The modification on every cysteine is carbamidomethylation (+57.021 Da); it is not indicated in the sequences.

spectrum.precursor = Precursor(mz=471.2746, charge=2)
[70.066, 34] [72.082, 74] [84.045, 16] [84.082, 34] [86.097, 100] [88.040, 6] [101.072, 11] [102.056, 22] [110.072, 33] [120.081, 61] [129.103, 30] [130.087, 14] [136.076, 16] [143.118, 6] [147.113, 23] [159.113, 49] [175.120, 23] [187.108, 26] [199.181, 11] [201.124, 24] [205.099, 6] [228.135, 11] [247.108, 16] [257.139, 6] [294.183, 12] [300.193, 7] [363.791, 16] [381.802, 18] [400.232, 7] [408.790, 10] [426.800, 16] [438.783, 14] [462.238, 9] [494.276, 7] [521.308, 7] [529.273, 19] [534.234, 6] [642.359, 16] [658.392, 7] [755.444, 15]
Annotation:
| m/z | ion |
|---|---|
| 175.120 | y1 +R |
| 400.232 | y3 +QP |
| 529.273 | y4 +E |
| 642.359 | y5 +L |
| 755.444 | y6 +L |
| 187.108 | b2 +SV |
| 300.193 | b3 +L |
| 159.113 | a2 |
| 70.066 | immonium P |
| 72.082 | immonium V |
| 84.045 | immonium E-H2O |
| 86.097 | immonium L/I |
| 101.072 | immonium Q |
| 102.056 | immonium E |
Proposed sequence: SVLLEQPR
Estimated confidence: near certain
Alternative assignments: none
Modified residues: none; Molecular formula: C41H72N12O13; Mass error: +0.5 ppm; Organism: Homo sapiens; Observed mass: 940.535 Da

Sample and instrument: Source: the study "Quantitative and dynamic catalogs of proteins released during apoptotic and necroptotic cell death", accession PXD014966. Species of origin: Homo sapiens. Protein cleavage by trypsin. Fragmentation | HCD.